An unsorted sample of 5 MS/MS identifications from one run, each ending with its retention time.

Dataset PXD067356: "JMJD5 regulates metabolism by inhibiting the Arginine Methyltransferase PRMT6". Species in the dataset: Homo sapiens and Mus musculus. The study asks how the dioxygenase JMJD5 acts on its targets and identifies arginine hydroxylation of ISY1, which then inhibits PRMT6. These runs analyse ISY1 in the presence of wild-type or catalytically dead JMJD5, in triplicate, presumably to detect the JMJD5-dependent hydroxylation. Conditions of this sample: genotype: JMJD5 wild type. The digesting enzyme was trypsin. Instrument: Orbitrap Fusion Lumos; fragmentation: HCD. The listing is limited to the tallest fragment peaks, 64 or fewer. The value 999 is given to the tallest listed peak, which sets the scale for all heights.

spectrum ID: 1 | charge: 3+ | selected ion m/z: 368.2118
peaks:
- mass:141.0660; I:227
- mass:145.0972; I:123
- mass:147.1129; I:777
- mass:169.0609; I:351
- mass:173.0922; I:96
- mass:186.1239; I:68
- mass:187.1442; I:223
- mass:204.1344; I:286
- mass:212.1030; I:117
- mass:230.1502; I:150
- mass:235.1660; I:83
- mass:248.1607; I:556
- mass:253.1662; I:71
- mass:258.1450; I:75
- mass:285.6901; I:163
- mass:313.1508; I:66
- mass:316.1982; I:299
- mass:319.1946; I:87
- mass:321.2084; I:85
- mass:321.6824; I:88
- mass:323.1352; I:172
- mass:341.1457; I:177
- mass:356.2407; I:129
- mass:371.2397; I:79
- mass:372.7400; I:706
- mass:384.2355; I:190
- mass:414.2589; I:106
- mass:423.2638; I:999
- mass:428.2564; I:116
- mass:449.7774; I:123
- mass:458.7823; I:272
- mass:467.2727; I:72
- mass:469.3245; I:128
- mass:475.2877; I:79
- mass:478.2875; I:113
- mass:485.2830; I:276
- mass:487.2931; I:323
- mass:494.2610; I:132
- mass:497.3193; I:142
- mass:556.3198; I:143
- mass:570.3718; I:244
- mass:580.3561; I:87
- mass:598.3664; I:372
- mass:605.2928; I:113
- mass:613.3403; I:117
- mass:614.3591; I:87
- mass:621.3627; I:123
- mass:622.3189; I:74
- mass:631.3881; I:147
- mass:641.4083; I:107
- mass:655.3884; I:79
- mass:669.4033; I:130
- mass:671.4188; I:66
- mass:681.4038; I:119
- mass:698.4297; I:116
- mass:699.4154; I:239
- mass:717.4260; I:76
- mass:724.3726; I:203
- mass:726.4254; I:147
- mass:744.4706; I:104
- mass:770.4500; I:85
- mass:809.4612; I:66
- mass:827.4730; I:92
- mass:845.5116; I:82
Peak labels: 147.1129: y(1) +K, 248.1607: y(2) +T, 475.2877: y(4) +NI, 631.3881: y(5) +R, 316.1982: y(5)^2, 744.4706: y(6) +I, 372.7400: y(6)^2, 423.2638: y(7)^2 +T, 458.7823: y(8)^2 +A, 487.2931: y(9)^2 +G, 230.1502: y(2)-18, 614.3591: y(5)-17, 414.2589: y(7)-18^2, 449.7774: y(8)-18^2, 478.2875: y(9)-18^2, 169.0609: b(2)-18, 341.1457: b(4)-18, 724.3726: b(7)-18, 145.0972: internal AT-28, 173.0922: internal AT, 371.2397: internal TIR, 384.2355: internal IRN, 485.2830: internal TIRN, 497.3193: internal IRNI
Peptide matches: {"EGATIRNITK": 0.99}
Elution time: 21.0 minutes

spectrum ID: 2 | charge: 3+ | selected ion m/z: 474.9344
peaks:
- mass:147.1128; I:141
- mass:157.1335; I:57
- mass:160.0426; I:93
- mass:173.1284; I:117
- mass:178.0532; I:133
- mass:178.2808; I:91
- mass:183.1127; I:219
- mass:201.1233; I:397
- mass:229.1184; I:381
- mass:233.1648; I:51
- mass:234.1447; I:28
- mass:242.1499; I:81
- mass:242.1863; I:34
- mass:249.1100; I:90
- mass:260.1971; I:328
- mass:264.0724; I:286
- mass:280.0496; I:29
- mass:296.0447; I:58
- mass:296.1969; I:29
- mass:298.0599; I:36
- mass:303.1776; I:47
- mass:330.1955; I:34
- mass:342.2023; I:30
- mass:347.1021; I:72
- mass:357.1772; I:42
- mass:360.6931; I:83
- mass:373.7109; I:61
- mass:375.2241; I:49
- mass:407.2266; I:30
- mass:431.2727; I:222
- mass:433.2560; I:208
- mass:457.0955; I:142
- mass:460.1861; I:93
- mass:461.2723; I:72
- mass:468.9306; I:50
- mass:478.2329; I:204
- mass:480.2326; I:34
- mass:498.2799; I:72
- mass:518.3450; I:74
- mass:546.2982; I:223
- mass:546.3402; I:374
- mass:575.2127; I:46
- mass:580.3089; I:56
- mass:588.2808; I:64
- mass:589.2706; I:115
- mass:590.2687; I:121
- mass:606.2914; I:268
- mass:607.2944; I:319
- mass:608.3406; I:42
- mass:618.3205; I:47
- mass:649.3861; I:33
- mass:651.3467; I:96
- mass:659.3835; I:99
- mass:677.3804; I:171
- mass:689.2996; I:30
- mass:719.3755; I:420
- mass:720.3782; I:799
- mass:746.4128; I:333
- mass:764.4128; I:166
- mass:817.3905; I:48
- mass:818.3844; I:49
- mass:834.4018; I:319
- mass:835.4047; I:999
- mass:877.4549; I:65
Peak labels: 147.1128: y(1) +K, 431.2727: y(3) +QR, 546.2982: y(4) +D, 659.3835: y(5) +I, 330.1955: y(5)^2, 746.4128: y(6) +S, 373.7109: y(6)^2, 877.4549: y(7) +M, 433.2560: b(3) +RYL, 546.3402: b(4) +L, 677.3804: b(5) +M, 764.4128: b(6) +S, 518.3450: a(4), 649.3861: a(5), 468.9306: precursor-18^3, 357.1772: internal IDQ
Peptide matches: {"RYLLMSIDQRK": 0.99}
Elution time: 30.7 minutes

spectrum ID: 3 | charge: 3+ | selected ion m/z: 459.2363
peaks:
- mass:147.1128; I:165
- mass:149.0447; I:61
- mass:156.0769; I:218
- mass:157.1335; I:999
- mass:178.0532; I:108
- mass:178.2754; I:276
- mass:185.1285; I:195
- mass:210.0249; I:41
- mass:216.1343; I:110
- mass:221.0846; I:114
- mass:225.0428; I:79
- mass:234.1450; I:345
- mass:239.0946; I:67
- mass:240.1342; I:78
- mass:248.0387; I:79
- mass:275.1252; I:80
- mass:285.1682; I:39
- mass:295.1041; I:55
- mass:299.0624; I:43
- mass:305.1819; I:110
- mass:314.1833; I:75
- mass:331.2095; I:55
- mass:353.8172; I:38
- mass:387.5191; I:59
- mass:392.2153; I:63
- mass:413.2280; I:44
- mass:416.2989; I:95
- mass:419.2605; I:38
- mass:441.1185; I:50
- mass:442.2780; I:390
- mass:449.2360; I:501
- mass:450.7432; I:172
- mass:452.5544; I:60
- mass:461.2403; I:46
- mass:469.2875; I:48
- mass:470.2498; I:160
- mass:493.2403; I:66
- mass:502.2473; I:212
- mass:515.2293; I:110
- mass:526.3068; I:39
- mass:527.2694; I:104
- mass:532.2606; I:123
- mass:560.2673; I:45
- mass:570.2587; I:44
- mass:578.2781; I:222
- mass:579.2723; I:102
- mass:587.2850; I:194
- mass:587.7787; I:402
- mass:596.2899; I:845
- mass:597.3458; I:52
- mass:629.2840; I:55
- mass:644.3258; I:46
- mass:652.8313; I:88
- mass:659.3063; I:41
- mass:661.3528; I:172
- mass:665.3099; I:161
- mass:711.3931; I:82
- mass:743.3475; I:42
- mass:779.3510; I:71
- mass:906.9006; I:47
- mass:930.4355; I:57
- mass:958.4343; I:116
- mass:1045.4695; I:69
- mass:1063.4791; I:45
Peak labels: 147.1128: y(1) +K, 234.1450: y(2) +S, 305.1819: y(3) +A, 392.2153: y(4) +S, 449.2360: y(5) +G, 578.2781: y(6) +E, 665.3099: y(7) +S, 779.3510: y(8) +N, 532.2606: y(10)^2 +RQ, 596.2899: y(11)^2 +Q, 652.8313: y(12)^2 +L, 185.1285: b(2) +AL, 469.2875: b(4) +QR, 597.3458: b(5) +Q, 711.3931: b(6) +N, 216.1343: y(2)-18, 560.2673: y(6)-18, 587.2850: y(11)-18^2, 587.7787: y(11)-17^2, 157.1335: a(2), 285.1682: internal QR, 413.2280: internal QRQ, 526.3068: internal LQRQ, 527.2694: internal QRQN
Peptide matches: {"ALQRQNSEGSASK": 0.99}
Elution time: 5.3 minutes

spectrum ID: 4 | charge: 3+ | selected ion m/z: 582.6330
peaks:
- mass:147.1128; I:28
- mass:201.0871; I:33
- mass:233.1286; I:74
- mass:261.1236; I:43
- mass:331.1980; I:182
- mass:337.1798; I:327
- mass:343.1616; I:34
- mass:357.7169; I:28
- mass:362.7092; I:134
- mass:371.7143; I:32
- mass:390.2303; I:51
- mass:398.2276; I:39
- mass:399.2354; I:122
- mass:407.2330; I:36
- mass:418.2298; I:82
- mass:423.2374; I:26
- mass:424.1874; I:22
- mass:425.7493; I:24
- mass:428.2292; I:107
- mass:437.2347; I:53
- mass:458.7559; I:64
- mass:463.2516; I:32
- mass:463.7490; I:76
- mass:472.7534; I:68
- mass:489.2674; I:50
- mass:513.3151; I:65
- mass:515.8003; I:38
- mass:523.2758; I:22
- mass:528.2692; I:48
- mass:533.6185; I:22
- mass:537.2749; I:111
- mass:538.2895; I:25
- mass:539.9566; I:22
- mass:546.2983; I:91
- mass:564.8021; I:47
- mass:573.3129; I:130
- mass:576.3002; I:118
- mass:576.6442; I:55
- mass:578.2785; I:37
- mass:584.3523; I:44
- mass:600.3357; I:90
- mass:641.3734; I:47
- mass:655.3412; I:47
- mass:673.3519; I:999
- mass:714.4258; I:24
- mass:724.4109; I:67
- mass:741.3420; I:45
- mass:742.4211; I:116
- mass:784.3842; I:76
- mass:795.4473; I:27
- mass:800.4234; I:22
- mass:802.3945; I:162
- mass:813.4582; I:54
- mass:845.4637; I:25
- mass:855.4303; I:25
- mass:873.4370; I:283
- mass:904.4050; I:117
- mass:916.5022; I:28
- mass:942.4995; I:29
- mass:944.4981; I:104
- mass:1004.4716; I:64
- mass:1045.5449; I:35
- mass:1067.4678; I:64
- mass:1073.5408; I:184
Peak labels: 147.1128: y(1) +K, 331.1980: y(3) +PS, 418.2298: y(4) +S, 489.2674: y(5) +A, 576.3002: y(6) +S, 673.3519: y(7) +P, 337.1798: y(7)^2, 802.3945: y(8) +E, 873.4370: y(9) +A, 1004.4716: y(10) +M, 513.3151: b(4), 584.3523: b(5) +A, 641.3734: b(6) +G, 742.4211: b(7) +T, 371.7143: b(7)^2, 437.2347: b(8)^2 +M, 944.4981: b(9) +A, 472.7534: b(9)^2, 1073.5408: b(10) +E, 537.2749: b(10)^2, 655.3412: y(7)-18, 784.3842: y(8)-18, 724.4109: b(7)-18, 362.7092: b(7)-18^2, 428.2292: b(8)-18^2, 463.7490: b(9)-18^2, 528.2692: b(10)-18^2, 714.4258: a(7), 916.5022: a(9), 1045.5449: a(10), 201.0871: internal AE, 343.1616: internal PSAS
Peptide matches: {"RKIDAGTMAEPSASPSK": 0.99}
Elution time: 21.7 minutes

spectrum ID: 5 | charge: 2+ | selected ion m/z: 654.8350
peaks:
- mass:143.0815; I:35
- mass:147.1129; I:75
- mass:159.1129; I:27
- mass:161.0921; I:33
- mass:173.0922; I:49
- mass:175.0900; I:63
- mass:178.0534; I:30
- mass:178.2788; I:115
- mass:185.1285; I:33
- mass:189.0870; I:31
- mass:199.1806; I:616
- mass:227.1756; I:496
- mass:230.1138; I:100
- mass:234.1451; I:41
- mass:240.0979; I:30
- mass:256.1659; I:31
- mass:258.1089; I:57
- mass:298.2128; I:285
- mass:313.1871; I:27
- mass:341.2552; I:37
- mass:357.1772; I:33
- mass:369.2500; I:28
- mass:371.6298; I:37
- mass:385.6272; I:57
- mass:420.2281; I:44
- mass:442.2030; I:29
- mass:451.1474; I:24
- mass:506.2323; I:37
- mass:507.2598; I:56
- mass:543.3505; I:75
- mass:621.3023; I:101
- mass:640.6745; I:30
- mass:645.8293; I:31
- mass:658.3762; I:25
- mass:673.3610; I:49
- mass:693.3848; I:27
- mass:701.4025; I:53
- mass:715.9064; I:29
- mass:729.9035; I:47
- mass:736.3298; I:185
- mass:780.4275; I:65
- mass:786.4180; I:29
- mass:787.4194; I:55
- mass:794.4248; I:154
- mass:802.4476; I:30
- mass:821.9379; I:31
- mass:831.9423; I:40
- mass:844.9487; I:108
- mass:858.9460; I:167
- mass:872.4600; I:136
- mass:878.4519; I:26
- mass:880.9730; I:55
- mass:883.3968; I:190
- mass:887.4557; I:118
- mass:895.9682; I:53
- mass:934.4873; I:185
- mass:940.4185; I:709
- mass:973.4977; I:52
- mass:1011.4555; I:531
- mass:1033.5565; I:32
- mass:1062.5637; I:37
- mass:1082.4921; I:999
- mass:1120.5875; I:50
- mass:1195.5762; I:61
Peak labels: 147.1129: y(1) +K, 420.2281: y(3) +C[Carbamidomethyl]I, 507.2598: y(4) +S, 621.3023: y(5) +N, 736.3298: y(6) +D, 883.3968: y(7) +F, 442.2030: y(7)^2, 940.4185: y(8) +G, 1011.4555: y(9) +A, 506.2323: y(9)^2, 1082.4921: y(10) +A, 1195.5762: y(11) +L, 227.1756: b(2) +LL, 298.2128: b(3) +A, 369.2500: b(4) +A, 199.1806: a(2), 341.2552: a(4), 645.8293: precursor-18^2, 143.0815: internal AA, 185.1285: internal LA, 256.1659: internal LAA, 313.1871: internal LAAG
Peptide matches: {"LLAAGFDNSC[Carbamidomethyl]IK": 0.99}
Elution time: 34.8 minutes